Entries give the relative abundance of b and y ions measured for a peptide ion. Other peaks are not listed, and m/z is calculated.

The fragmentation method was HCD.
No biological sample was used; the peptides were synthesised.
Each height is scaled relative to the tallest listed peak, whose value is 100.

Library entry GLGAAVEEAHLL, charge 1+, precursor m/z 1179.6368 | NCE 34
171.113[14] [b2]
228.134[18] [b3]
245.186[16] [y2]
299.171[31] [b4]
370.208[49] [b5]
382.245[96] [y3]
453.282[30] [y4]
469.277[26] [b6]
582.325[17] [y5]
598.320[14] [b7]
711.367[17] [y6]
727.362[22] [b8]
798.399[31] [b9]
935.458[100] [b10]
1048.542[49] [b11]

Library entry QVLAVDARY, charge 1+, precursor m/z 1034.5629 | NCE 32
228.134[6] [b2]
338.182[4] [y2]
341.218[7] [b3]
409.219[100] [y3]
412.255[12] [b4]
511.324[2] [b5]
524.246[4] [y4]
623.315[1] [y5]
626.351[3] [b6]
694.352[3] [y6]
697.388[1] [b7]
853.489[14] [b8]

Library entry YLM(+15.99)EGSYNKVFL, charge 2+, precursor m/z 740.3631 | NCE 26
132.102[8] [y1]
277.155[21] [b2]
279.170[100] [y2]
378.239[3] [y3]
424.190[23] [b3]
506.334[7] [y4]
551.747[8] [b9²⁺]
553.233[8] [b4]
601.282[21] [b10²⁺]
602.289[18] [y10²⁺]
610.254[5] [b5]
620.377[7] [y5]
658.831[3] [y11²⁺]
674.816[14] [b11²⁺]
697.286[5] [b6]
783.440[8] [y6]
860.349[8] [b7]
870.472[10] [y7]
927.493[23] [y8]
974.392[9] [b8]
1056.536[31] [y9]
1102.487[17] [b9]
1201.556[79] [b10]
1203.571[29] [y10]

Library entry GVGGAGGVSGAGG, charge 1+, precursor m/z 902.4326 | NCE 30
133.061[6] [y2]
157.097[7] [b2]
204.098[12] [y3]
214.119[15] [b3]
261.119[16] [y4]
271.140[21] [b4]
342.177[58] [b5]
348.151[89] [y5]
399.199[100] [b6]
447.220[29] [y6]
456.220[96] [b7]
504.241[33] [y7]
555.289[82] [b8]
561.263[63] [y8]
632.300[20] [y9]
642.321[54] [b9]
689.321[21] [y10]
699.342[31] [b10]
746.343[79] [y11]
770.379[66] [b11]
827.401[16] [b12]

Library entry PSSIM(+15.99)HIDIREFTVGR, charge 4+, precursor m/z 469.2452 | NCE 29
175.119[2] [y1]
185.092[6] [b2]
272.124[1] [b3]
331.209[2] [y3]
335.155[7] [b6²⁺]
385.208[3] [b4]
391.697[2] [b7²⁺]
432.257[2] [y4]
432.738[1] [y7²⁺]
448.246[6] [y11³⁺]
449.210[8] [b8²⁺]
489.280[100] [y8²⁺]
497.258[6] [y12³⁺]
532.244[2] [b5]
534.952[5] [y13³⁺]
546.793[37] [y9²⁺]
563.963[17] [y14³⁺]
579.325[2] [y5]
592.974[45] [y15³⁺]
603.336[27] [y10²⁺]
669.302[5] [b6]
671.865[26] [y11²⁺]
708.367[2] [y6]
745.383[9] [y12²⁺]
801.925[1] [y13²⁺]

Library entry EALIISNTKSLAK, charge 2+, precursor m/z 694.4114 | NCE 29
147.113[11] [y1]
201.087[38] [b2]
218.150[9] [y2]
314.171[67] [b3]
418.266[9] [y4]
424.745[2] [y8²⁺]
427.255[33] [b4]
481.287[14] [y9²⁺]
529.298[1] [b10²⁺]
537.830[17] [y10²⁺]
540.339[5] [b5]
546.361[2] [y5]
594.372[25] [y11²⁺]
629.890[5] [y12²⁺]
647.409[5] [y6]
761.452[12] [y7]
848.484[77] [y8]
961.568[100] [y9]
1074.652[32] [y10]
1187.736[5] [y11]
1241.710[2] [b12]

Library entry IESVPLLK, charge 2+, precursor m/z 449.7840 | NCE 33
147.113[12] [y1]
243.134[20] [b2]
260.197[21] [y2]
330.166[3] [b3]
373.281[3] [y3]
393.242[1] [y7²⁺]
470.334[100] [y4]
526.287[2] [b5]
569.402[4] [y5]
639.371[2] [b6]
656.434[45] [y6]
785.477[37] [y7]

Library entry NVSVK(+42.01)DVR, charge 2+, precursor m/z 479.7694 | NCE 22
175.119[2] [y1]
214.119[38] [b2]
274.187[8] [y2]
301.151[3] [b3]
373.214[8] [y6²⁺]
389.214[3] [y3]
422.748[5] [y7²⁺]
559.320[11] [y4]
658.388[9] [y5]
685.352[2] [b6]
745.420[100] [y6]